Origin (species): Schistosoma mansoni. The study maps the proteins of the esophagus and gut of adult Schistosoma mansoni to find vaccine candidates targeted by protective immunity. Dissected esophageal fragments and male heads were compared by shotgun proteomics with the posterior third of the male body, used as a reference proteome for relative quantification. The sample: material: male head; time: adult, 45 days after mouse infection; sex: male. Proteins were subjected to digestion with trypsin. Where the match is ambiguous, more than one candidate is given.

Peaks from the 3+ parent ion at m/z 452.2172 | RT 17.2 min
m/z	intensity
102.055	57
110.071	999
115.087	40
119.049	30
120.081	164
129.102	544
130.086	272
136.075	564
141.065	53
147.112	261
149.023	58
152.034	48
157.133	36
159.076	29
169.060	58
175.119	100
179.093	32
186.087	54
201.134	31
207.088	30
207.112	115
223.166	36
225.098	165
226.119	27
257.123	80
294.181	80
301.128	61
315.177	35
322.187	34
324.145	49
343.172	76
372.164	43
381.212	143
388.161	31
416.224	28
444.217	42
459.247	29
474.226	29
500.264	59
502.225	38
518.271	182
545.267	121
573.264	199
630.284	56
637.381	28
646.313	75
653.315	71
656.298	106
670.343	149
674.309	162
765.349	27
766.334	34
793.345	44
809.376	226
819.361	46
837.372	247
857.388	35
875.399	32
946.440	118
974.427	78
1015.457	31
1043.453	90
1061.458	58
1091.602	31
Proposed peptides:
1. ADRTETYHSFK	near certain, 99%
Formula: C59H87N17O20 | Calculated mass: 1353.6313 Da | Precursor error: -1.1 ppm | Intensity explained: 80% | Bonds covered: 8 of 10 | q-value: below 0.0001 | Protein match: Cofilin, actophorin, putative (G4LX89) | Residues: 43-53 | Organism: Schistosoma mansoni | Observed mass: 1353.630 Da
Explained peaks: 110.071 = Imm-H, 136.075 = Imm-Y, 129.102 = y1-H2O, 130.086 = y1-NH3, 147.112 = y1, 837.372 = b7, 809.376 = a7, 573.264 = b5, 518.271 = y4, 225.098 = int. HS, 120.081 = Imm-F, 674.309 = b6, 381.212 = y3, 545.267 = a5, 946.440 = a8, 656.298 = b6-H2O, 1043.453 = b9-H2O, 294.181 = y2, 974.427 = b8, 343.172 = b3, 646.313 = a6, 301.128 = int. YH, 500.264 = y4-H2O, 169.060 = b2-H2O, 1061.458 = b9, 102.055 = Imm-E, 819.361 = b7-H2O, 372.164 = int. HSF, 444.217 = b4, 502.225 = int. DRTE, 315.177 = a3, 388.161 = int. YHS, 207.088 = int. HS-H2O, 159.076 = a2, 416.224 = a4, 765.349 = y6-NH3